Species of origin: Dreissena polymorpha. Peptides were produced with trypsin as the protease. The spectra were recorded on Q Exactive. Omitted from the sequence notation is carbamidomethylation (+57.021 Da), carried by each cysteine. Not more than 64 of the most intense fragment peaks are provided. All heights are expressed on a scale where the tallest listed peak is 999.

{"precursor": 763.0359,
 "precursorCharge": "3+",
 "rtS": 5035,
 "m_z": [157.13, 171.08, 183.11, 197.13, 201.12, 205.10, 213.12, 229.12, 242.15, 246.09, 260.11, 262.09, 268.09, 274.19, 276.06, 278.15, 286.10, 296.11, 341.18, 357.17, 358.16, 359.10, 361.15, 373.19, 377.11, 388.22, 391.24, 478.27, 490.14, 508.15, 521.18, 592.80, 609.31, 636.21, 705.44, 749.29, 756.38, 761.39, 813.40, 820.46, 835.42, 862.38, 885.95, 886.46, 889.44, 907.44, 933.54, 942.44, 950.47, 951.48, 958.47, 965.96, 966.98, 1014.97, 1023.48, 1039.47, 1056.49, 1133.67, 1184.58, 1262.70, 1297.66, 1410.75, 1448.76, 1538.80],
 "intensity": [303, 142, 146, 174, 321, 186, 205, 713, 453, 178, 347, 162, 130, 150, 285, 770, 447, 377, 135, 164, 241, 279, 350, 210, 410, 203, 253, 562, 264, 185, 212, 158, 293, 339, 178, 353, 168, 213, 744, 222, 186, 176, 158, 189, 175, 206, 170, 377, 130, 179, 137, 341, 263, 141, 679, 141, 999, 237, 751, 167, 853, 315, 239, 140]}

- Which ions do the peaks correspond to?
  278.15 is y2+ +MK; 391.24 is y3+ +L; 478.27 is y4+ +S; 609.31 is y5+ +M; 756.38 is y6+ +F; 813.40 is y7+ +G; 942.44 is y8+ +E; 1056.49 is y9+ +N; 1184.58 is y10+ +K; 592.80 is y10++; 1297.66 is y11+ +L; 1410.75 is y12+ +I; 1538.80 is y13+ +Q; 835.42 is y14++ +M; 885.95 is y15++ +T; 965.96 is y16++ +C; 1023.48 is y17++ +D; 242.15 is b3+ +GAI; 357.17 is b4+ +D; 749.29 is b7+ +CTM; 1039.47 is y9-NH3+; 761.39 is y13-NH3++; 1014.97 is y17-NH3++; 183.11 is internal-SL-H2O; 201.12 is internal-SL; 205.10 is internal-GF; 229.12 is internal-ID; 260.11 is internal-MQ; 262.09 is internal-CT; 276.06 is internal-DC; 359.10 is internal-DCT-H2O; 361.15 is internal-TMQ; 373.19 is internal-MQI; 377.11 is internal-DCT; 508.15 is internal-DCTM; 521.18 is internal-CTMQ; 886.46 is y15++ isotope

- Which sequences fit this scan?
  GAIDCTMQILKNEGFMSLMK
Match confidence: 99%

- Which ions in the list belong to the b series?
  b3, b4 and b7.

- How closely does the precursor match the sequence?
  Using the theoretical m/z of 763.0366, one obtains an error of -1.0 ppm.

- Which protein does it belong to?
  ADP/ATP translocase (DPMN_023716, A0A9D4RBM8), residues 256 to 275.

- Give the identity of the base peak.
  m/z 1056.49 is due to y9+, that is, the last 9 residues (NEGFMSLMK), charge 1+.